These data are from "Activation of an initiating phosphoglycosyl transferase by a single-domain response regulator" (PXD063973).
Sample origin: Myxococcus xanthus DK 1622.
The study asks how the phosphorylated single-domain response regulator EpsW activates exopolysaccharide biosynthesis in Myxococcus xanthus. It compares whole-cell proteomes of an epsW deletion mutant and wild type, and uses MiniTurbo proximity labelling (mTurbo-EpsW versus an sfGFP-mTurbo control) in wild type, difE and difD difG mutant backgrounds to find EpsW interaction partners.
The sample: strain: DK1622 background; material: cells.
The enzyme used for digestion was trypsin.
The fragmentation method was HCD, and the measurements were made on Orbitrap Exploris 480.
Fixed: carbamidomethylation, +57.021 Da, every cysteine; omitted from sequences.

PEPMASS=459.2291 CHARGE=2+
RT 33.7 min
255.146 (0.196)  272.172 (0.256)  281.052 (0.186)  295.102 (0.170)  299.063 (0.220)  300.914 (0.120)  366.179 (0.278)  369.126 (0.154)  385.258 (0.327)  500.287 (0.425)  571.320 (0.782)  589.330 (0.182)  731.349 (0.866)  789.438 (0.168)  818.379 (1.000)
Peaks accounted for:
255.146,y(2)-NH3+
272.172,y(2)+
366.179,y(6)++
385.258,y(3)+
500.287,y(4)+
571.320,y(5)+
731.349,y(6)+
818.379,y(7)+
Possible identities: {"VSCADLPR": 0.99}
Monoisotopic mass: 916.4437 Da
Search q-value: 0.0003
Species: Myxococcus xanthus
Specificity: one end was not made by the enzyme
Order taken from the database: P7-R8